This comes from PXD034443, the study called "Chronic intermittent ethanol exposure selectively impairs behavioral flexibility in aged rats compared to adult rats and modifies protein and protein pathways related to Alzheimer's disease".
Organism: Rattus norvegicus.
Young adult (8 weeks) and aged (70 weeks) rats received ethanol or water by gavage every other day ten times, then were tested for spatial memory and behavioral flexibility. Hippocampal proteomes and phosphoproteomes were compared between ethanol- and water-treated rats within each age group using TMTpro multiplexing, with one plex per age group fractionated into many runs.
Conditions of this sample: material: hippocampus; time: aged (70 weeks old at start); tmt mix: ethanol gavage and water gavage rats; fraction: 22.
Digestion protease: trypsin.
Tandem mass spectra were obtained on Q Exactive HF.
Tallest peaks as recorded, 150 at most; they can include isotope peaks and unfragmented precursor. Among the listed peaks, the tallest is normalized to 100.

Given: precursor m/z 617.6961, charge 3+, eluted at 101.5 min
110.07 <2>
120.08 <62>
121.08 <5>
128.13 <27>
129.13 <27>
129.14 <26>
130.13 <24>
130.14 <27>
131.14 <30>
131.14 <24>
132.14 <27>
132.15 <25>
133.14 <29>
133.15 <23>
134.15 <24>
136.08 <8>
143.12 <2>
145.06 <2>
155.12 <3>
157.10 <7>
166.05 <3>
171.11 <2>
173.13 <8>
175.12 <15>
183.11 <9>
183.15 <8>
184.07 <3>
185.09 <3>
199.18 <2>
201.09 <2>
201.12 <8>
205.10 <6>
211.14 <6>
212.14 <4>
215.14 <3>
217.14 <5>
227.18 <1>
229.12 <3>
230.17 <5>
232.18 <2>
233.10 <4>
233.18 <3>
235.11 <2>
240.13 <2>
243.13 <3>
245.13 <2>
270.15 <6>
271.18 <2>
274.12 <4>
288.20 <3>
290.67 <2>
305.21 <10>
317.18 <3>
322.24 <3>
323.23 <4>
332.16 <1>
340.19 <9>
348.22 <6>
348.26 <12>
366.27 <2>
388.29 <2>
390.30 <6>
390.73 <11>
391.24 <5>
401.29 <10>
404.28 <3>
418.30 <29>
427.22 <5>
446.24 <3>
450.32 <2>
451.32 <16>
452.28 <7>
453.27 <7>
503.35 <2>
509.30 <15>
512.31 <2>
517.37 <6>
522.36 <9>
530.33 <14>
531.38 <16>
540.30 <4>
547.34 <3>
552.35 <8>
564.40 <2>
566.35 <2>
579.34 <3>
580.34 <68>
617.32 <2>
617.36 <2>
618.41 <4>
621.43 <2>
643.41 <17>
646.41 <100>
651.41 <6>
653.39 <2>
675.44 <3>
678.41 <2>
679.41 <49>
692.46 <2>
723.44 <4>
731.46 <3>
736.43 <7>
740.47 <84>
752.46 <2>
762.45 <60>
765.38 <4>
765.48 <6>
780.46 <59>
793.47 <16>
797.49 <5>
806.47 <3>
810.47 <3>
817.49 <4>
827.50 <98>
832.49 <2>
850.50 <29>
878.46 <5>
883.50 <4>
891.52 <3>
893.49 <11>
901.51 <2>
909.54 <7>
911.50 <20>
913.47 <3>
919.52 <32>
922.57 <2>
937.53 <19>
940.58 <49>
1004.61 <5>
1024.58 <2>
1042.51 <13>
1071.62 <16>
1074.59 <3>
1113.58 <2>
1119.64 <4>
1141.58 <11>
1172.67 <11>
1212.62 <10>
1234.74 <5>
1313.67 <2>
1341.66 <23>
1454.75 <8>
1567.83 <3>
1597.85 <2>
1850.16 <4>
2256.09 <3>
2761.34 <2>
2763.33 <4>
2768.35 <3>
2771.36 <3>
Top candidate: [TMTpro]-FGAVTMISPLELIR
How sure: very strong, 99%
Modifications: a TMTpro tag on the N-terminus
Chemical formula: C79[13C]7H144N18[15N]2O22S
Matched intensity: 66%
Precursor neutral mass: 1850.066 Da
Peak identities: y7 827.50, y6 740.47, b3 580.34, Imm-F 120.08, b5-H2O 762.45, b5 780.46, b4 679.41, y8 940.58, reporter 131.14, reporter 133.14, reporter 129.13, reporter 132.14, reporter 130.14, reporter 128.13, reporter 129.14, reporter 132.15, reporter 134.15, reporter 130.13, reporter 131.14, reporter 133.15, b6 911.50, y5 643.41, y9 1071.62, b2 509.30, y1 175.12, y4 530.33, b6-H2O 893.49, y10 1172.67, y3 401.29, tag ion 305.21, PLE internal 340.19, VT-H2O internal 183.11, a3 552.35, VT-CO internal 173.13, VT internal 201.12, PL-CO internal 183.15, SP-CO internal 157.10, b1 452.28, PLEL internal 453.27, a4 651.41, TM-CO internal 205.10, PL internal 211.14, MI-CO internal 217.14, Imm-F isotope 121.08, SPLE internal 427.22, a6 883.50, TM internal 233.10, y6-NH3 723.44, LE internal 243.13, SP internal 185.09, LE-CO internal 215.14, y7-NH3 810.47, y2 288.20, y8-H2O 922.57, a5 752.46, AV-CO internal 143.12, y2-NH3 271.18, LI-CO internal 199.18, MI internal 245.13, AV internal 171.11, b7 1024.58, VTM internal 332.16, LI internal 227.18